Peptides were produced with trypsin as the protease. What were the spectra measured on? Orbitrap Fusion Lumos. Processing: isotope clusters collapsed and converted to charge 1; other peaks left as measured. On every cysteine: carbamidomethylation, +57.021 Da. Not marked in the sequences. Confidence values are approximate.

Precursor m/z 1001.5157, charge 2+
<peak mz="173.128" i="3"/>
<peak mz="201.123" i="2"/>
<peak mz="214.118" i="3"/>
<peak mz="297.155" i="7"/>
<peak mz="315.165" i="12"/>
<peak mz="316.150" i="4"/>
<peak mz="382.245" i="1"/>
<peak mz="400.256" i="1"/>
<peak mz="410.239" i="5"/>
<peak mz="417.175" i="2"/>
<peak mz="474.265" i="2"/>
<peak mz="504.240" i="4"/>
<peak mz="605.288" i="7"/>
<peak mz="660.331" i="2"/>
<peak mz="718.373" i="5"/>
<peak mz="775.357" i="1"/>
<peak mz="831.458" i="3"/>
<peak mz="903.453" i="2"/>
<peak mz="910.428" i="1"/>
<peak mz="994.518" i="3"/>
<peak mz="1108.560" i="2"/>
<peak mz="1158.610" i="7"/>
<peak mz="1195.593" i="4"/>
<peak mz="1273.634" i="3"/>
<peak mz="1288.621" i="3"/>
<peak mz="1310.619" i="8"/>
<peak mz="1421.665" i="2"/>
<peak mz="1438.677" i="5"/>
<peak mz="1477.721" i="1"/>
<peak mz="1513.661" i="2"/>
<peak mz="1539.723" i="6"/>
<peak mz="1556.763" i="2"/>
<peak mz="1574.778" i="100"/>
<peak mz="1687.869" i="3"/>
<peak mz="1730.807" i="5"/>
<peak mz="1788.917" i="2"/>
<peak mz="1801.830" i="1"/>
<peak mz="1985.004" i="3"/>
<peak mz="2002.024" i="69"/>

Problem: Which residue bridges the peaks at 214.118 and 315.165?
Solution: The residue mass of threonine (T) is 101.048, which matches the gap of 101.047.

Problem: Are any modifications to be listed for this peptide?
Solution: No, there is none to report.

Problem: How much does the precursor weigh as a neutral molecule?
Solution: Multiplying (m/z − 1.00728) by 2 gives a neutral mass of 2001.017 Da.

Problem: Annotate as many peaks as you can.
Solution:
* 214.118 = b_2
* 297.155 = b_3-H2O
* 315.165 = b_3
* 410.239 = b_4-H2O
* 417.175 = int PGFD
* 474.265 = y_4
* 660.331 = y_6
* 775.357 = y_7
* 903.453 = y_8
* 1158.610 = y_11
* 1273.634 = y_12
* 1477.721 = y_14
* 1556.763 = y_15-H2O
* 1574.778 = y_15
* 1687.869 = y_16
* 1788.917 = y_17
* 2002.024 = prec

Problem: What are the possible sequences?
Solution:
- VNTIPGFDGVVKDADEAVR (prob. 99%)

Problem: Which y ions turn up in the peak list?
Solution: y4, y6, y7, y8, y11, y12, y14, y15, y16 and y17.